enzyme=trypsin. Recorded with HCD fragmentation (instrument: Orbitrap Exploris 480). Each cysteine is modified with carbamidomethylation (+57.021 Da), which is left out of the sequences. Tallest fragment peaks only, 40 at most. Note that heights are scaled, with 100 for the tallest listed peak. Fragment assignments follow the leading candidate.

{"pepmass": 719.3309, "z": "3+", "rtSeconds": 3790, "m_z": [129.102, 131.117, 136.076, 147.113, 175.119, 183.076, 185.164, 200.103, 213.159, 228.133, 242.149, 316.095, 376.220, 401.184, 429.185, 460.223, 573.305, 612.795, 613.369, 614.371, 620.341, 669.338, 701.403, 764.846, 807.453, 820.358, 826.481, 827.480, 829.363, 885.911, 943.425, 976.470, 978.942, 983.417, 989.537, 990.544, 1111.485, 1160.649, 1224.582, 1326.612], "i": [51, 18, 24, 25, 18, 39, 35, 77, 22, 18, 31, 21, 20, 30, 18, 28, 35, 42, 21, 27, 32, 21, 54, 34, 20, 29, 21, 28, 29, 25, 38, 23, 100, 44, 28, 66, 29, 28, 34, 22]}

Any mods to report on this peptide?
Nope.

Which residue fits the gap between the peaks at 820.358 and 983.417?
The residue mass of tyrosine (Y) is 163.063, which matches the gap of 163.059.

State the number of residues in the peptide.
Length: 18 residues.

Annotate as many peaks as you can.
175.119 = y1 +R | 820.358 = y6 | 983.417 = y7 +Y | 1111.485 = y8 +Q | 1326.612 = y10 +SK | 764.846 = y12++ +AM | 829.363 = y13++ +E | 885.911 = y14++ +L | 943.425 = y15++ +D | 978.942 = y16++ +A | 200.103 = b2 +AQ | 183.076 = b2-NH3 | 136.076 = immonium Y

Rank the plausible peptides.
AQADLEAMSKQYQEEMQR (firm, 99%)